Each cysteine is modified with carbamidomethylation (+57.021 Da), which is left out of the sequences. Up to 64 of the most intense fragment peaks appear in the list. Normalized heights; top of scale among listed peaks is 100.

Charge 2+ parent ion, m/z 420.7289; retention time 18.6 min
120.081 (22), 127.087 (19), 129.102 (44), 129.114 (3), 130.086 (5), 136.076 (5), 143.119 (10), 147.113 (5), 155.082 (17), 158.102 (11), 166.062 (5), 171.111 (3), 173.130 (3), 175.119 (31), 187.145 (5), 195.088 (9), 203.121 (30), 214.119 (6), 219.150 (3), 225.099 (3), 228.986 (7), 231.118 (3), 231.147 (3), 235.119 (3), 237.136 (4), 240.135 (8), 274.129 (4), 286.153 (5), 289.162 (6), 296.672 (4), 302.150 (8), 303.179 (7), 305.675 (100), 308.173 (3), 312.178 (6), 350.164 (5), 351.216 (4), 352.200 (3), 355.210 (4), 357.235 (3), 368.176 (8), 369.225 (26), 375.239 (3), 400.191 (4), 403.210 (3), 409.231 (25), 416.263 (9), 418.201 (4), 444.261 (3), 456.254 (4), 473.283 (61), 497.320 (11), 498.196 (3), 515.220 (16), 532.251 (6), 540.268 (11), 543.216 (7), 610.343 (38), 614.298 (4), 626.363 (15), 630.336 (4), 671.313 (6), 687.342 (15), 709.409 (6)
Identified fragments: y1 +R at 175.119 | y3 +GA at 303.179 | y4 +I at 416.263 | y5 +G at 473.283 | y6 +H at 610.343 | y6 2+ at 305.675 | y7 +V at 709.409 | y7 2+ at 355.210 | b2 +MV at 231.118 | b3 +H at 368.176 | y3-NH3 at 286.153 | y5-NH3 at 456.254 | b3-H2O at 350.164 | a2 at 203.121 | internal GI-CO at 143.119 | internal GI at 171.111 | internal HG at 195.088 | internal VH at 237.136 | internal HGI at 308.173 | immonium R at 129.114
Leading candidate: MVHGIGAR 0.99
Modified residues: none
Elemental formula: C35H61N13O9S
Share of listed intensity explained: 48%
Precursor neutral mass: 839.443 Da
Order taken from the database: G6-A7

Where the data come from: Sample details: organism: Metallosphaera javensis; material: whole cells; treatment: none (host monoculture). The peptides come from proteins digested with trypsin. Instrument: Orbitrap Exploris 480; fragmentation: HCD.